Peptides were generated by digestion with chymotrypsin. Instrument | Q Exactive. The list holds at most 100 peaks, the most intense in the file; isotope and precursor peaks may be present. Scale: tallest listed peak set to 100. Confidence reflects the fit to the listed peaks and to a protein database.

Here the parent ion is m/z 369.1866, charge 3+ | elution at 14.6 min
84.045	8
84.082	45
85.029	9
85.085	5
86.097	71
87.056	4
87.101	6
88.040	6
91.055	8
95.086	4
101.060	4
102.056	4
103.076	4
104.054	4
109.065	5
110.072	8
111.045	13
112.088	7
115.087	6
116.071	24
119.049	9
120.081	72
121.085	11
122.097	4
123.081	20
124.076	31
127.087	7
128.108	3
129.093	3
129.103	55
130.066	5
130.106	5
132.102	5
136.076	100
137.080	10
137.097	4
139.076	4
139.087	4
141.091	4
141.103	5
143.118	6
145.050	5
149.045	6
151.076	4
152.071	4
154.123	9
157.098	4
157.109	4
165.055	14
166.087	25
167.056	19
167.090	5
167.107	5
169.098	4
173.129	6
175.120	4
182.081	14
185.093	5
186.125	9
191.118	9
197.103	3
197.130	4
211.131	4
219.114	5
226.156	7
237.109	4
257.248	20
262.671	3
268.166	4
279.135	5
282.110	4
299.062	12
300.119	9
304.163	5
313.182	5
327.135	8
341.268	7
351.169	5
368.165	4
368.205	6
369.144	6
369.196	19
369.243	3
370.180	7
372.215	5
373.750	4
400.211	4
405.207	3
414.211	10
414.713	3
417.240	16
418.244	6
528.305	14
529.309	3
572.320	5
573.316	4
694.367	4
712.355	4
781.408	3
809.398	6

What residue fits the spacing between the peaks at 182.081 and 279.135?
It works out to 97.054, which fits proline (P) (residue mass 97.053).

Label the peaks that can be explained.
136.076	immonium Y
84.082	immonium K-NH3
528.305	b4
182.081	y1
414.211	b7(2+)
137.080	immonium Y+i
112.088	immonium R-NH3
88.040	immonium D
809.398	b7-H2O
313.182	b5(2+)
372.215	a3
279.135	y2
85.085	immonium K-NH3+i
400.211	b3
529.309	b4+i
197.103	b2-NH3
405.207	b7-H2O(2+)
414.713	b7(2+)+i

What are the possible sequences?
RGWKPSDPY
Assignment confidence: 0.98
Competing matches: -